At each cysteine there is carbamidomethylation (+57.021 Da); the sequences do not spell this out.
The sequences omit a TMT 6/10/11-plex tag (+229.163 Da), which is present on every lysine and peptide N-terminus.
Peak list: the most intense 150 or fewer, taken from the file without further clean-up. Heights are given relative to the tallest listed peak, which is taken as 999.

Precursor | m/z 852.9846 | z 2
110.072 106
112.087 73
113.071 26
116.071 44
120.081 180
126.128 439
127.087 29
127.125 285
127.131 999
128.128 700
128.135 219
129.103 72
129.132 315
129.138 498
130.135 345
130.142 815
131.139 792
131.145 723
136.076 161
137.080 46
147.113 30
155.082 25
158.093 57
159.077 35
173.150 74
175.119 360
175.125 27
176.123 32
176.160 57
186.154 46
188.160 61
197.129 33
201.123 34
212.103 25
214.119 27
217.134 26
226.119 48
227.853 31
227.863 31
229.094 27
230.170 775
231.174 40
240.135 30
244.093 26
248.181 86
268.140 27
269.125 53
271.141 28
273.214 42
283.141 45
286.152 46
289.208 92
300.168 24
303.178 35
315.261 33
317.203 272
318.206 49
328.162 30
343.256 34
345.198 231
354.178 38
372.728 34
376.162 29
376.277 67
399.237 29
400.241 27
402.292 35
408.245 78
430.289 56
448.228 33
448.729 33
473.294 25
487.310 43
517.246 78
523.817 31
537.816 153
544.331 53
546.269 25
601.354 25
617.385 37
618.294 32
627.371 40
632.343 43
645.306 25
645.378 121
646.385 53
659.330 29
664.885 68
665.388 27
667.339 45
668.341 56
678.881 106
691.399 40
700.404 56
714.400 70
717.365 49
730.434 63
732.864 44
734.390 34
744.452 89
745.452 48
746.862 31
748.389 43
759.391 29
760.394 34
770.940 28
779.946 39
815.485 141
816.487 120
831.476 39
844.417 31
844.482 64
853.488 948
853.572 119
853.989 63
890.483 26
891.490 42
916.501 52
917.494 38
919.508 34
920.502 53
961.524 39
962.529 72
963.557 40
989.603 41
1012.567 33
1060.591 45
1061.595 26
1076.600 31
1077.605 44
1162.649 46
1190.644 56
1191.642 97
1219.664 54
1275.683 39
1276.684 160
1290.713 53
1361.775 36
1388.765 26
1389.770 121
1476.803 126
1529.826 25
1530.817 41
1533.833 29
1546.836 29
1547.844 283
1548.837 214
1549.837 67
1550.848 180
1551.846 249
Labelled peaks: 112.087 -> imm R-NH3, 120.081 -> imm F, 126.128 -> reporter, 127.125 -> reporter, 127.131 -> reporter, 128.128 -> reporter, 128.135 -> reporter, 129.132 -> reporter, 129.138 -> reporter, 130.135 -> reporter, 130.142 -> reporter, 131.139 -> reporter, 131.145 -> reporter, 158.093 -> y1-NH3, 175.119 -> y1, 176.123 -> y1 13C, 229.094 -> GGN internal, 230.170 -> intact tag, 231.174 -> intact tag 13C, 271.141 -> GNV internal, 286.152 -> y2-NH3, 289.208 -> a1, 303.178 -> y2, 317.203 -> b1, 318.206 -> b1 13C, 328.162 -> GGNV internal, 376.162 -> FGGN internal, 399.237 -> y3-NH3, 402.292 -> a2, 430.289 -> b2, 487.310 -> b3, 544.331 -> b4, 617.385 -> a5, 627.371 -> b5-H2O, 645.378 -> b5, 646.385 -> b5 13C, 744.452 -> b6, 745.452 -> b6 13C, 815.485 -> b7, 816.487 -> b7 13C, 890.483 -> y8, 961.524 -> y9, 1060.591 -> y10, 1061.595 -> y10 13C, 1076.600 -> b10, 1162.649 -> a11, 1190.644 -> b11, 1275.683 -> y13, 1388.765 -> y14
What it could be:
1. SLGGTVAFGGNVIQR - near certain, 99%
Theoretical neutral mass: 1703.9522 Da | Mass error: +1.5 ppm | Explained intensity: 58% | Bond coverage: 11 of 14 | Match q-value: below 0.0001 | Protein: aldehyde dehydrogenase (NAD(+)) (Aldh7A1, Q8SXQ1) | Residues: 389-403 | Organism: Drosophila melanogaster | Stretches of unproven order: F8-G10, V12-I13

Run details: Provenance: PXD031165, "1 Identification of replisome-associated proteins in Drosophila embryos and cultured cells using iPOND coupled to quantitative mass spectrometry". Organism of origin: Drosophila melanogaster. Conditions of this sample: extract: iPOND streptavidin pull-down of EdU-labelled nascent chromatin; multiplexed conditions: EdU pulse and thymidine chase replicates. Proteins were proteolysed with trypsin. Ion dissociation was performed by HCD.